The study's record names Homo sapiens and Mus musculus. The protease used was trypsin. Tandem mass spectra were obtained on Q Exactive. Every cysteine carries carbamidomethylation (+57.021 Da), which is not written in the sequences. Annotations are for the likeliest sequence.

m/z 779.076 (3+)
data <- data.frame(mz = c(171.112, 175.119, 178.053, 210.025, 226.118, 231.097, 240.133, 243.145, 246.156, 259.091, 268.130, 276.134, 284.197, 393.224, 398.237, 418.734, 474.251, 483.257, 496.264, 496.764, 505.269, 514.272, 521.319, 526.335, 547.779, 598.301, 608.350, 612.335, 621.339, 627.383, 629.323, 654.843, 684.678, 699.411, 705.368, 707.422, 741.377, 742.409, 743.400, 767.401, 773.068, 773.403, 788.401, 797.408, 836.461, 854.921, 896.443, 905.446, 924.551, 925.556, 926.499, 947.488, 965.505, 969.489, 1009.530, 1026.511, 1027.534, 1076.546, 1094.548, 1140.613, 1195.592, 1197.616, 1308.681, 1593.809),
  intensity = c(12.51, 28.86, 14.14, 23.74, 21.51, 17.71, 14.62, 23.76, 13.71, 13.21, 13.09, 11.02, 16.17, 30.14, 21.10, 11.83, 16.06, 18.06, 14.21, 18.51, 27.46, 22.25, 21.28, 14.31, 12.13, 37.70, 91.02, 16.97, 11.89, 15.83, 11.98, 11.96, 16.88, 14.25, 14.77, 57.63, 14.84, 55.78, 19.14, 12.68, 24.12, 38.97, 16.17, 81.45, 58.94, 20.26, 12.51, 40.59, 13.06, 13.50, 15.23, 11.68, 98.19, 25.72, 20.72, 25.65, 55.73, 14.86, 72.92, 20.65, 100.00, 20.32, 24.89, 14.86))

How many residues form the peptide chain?
21 residues long.

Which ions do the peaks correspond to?
1195.592: y10
965.505: y8
608.350: y5
797.408: y14++
1094.548: y9
836.461: y7
707.422: y6
742.409: b7
1027.534: b10
905.446: y16++
773.403: precursor-NH3+++
598.301: y10++
393.224: y3
175.119: y1
505.269: b10-H2O++
969.489: y17++
1026.511: y18++
1308.681: y11
773.068: precursor-H2O+++
243.145: internal NK
514.272: b10++
521.319: y4
398.237: b4
1009.530: b10-H2O
1140.613: b11
854.921: y15++
483.257: y8++
231.097: internal TE
612.335: b12-H2O++
684.678: y18+++
284.197: b3
788.401: y14-H2O++
474.251: y8-H2O++
627.383: b6
926.499: b9
1076.546: y9-H2O
1593.809: y14
741.377: b14-H2O++
705.368: y12++
526.335: b5
246.156: y2
259.091: internal EE
171.112: b2
896.443: y16-H2O++
547.779: y9++
654.843: y11++
621.339: b12++
418.734: y7++
947.488: y8-H2O

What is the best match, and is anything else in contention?
  LGINKTDPSTLTEEEVSKFAR (confidence 99%)